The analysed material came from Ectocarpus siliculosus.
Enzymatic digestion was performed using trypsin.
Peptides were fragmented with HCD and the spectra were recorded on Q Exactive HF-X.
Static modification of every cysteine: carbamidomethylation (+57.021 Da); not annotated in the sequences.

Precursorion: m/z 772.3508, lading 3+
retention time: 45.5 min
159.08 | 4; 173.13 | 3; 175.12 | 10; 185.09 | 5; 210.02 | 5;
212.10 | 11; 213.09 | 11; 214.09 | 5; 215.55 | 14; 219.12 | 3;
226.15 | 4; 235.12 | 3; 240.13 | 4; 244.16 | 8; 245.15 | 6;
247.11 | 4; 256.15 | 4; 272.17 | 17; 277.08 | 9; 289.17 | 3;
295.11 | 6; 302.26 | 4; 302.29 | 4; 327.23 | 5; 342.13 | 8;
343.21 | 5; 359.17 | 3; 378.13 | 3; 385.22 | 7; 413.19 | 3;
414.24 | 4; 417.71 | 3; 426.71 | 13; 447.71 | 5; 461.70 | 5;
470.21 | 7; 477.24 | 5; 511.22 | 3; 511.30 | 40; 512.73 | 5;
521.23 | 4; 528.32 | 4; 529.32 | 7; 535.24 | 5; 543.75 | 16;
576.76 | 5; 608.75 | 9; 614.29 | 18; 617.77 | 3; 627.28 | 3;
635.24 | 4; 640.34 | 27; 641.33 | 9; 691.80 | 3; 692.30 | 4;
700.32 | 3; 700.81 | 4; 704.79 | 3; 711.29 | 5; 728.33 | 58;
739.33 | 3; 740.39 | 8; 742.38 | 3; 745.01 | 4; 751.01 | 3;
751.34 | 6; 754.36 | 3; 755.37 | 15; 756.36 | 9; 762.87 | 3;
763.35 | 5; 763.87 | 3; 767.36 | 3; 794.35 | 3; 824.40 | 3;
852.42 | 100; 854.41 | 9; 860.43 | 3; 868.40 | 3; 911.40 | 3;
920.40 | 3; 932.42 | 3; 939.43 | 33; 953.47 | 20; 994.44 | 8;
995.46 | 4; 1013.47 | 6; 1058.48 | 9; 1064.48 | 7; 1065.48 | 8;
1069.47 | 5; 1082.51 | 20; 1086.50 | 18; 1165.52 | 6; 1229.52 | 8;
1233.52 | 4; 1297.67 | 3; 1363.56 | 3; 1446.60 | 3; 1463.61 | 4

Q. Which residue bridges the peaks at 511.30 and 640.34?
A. They sit 129.04 apart, and that matches glutamate (E) (residue mass 129.04).

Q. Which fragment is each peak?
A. 175.12: y1+; 185.09: internal-PD-CO; 212.10: internal-NP; 213.09: internal-PD; 240.13: internal-PAA; 256.15: y5++; 272.17: y2+; 277.08: internal-M[Oxidation]E; 295.11: internal-FM[Oxidation]; 342.13: internal-PDE; 343.21: y3+; 359.17: internal-PNF; 378.13: internal-M[Oxidation]ET; 385.22: b3+; 413.19: b8++; 414.24: y4+; 417.71: y8-H2O++; 426.71: y8++; 461.70: b9-NH3++; 470.21: b9++; 477.24: y9++; 511.30: y5+; 535.24: b10-NH3++; 543.75: b10++; 608.75: b11-NH3++; 614.29: b6+; 640.34: y6+; 728.33: b7+; 751.01: parent-CH4SO+++; 751.34: parent-CH4SO+++ isotope; 755.37: y7+; 852.42: y8+; 939.43: b9+; 953.47: y9+; 1065.48: y10-NH3+; 1069.47: b10-NH3+; 1082.51: y10+; 1086.50: b10+; 1233.52: b11+; 1446.60: b13-NH3+; 1463.61: b13+

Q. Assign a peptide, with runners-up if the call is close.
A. RLDGGDNPNFM[Oxidation]ETPDEPAAPR, 99%

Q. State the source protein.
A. Derlin (Esi_0149_0027, D7FKU9), residues 306 to 326.